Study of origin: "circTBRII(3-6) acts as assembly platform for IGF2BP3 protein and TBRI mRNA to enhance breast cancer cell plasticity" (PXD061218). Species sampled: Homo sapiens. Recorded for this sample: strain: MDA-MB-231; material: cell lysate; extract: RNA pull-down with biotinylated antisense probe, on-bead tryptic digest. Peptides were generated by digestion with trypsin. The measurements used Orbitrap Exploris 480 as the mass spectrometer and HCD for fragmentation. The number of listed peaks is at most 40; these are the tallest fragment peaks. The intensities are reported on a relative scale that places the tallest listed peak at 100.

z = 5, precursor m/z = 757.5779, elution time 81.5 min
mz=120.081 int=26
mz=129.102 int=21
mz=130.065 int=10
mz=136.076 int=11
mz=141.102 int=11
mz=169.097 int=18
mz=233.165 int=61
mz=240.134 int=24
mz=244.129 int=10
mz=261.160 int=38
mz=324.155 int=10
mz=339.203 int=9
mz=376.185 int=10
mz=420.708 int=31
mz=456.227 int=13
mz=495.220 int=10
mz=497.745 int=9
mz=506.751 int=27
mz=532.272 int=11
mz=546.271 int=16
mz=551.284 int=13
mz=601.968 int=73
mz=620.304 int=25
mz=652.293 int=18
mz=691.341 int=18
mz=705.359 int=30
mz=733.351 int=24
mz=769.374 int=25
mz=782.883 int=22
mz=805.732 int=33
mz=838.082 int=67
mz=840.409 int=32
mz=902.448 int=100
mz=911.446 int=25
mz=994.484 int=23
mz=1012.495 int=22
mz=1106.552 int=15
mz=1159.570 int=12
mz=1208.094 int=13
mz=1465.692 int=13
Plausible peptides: {"IFPPETSASVAATPPPSTASAPAAVNSSASADKPLSNM(+15.99)K": 0.90}
Formula: C163H263N43O58S; Intensity explained: 67%; Backbone bonds with an ion: 10 of 38; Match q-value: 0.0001; Taxon: Homo sapiens; Order not fixed by the main ion series: I1-F2, P3-T13, P16-A21, P22-A24, N26-A29, S30-K33, P34-L35, S36-K39
Matched peaks: y18^2+ 902.448, y18^3+ 601.968, y26^3+ 838.082, a2 233.165, b2 261.160, y25^3+ 805.732, y6 705.359, immonium F 120.081, y14^2+ 733.351, APA internal 240.134, y15^2+ 782.883, y1-H2O 129.102, AP internal 169.097, y10 1106.552, PPPSTA internal 551.284, y14 1465.692, y25^2+ 1208.094, y24^2+ 1159.570, AP-CO internal 141.102, y4 495.220, DK internal 244.129, PPE internal 324.155, PAAV internal 339.203